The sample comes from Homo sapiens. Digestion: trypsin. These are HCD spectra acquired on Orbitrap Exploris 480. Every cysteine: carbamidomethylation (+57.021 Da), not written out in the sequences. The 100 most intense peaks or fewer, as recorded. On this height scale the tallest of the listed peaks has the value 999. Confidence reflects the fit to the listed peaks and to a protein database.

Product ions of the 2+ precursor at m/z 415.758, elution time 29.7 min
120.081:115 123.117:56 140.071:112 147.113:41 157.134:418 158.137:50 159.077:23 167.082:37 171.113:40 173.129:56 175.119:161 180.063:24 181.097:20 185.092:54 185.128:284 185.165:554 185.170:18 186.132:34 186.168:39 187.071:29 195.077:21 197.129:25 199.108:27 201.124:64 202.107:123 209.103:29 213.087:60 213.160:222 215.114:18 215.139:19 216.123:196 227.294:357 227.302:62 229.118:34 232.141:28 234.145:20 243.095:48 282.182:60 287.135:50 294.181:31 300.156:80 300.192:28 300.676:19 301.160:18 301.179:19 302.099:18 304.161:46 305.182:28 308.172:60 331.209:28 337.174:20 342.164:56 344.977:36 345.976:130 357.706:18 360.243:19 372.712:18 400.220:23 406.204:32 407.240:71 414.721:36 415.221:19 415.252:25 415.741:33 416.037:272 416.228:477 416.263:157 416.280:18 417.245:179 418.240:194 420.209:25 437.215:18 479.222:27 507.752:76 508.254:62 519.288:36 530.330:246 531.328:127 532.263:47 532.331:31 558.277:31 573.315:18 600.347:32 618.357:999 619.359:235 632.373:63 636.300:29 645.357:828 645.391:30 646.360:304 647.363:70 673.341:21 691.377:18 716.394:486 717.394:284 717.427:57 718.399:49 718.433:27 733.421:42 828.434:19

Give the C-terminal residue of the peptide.
R (arginine).

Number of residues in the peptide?
Residues: 8.

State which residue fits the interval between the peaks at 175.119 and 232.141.
Observed 57.022, residue mass 57.021, matched to glycine (G).

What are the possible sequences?
LVSISVGR
Match probability: 99%

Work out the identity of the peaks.
618.357 y6, 185.165 a2, 619.359 y6 iso1, 213.160 b2, 418.240 y4, 175.119 y1, 282.182 b3-18, 717.427 y7, 186.168 a2 iso1, 600.347 y6-18, 232.141 y2, 331.209 y3, 300.192 b3, 718.433 y7 iso1, 300.676 y6-18^2+, 215.114 y2-17

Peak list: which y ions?
y1, y2, y3, y4, y6 and y7.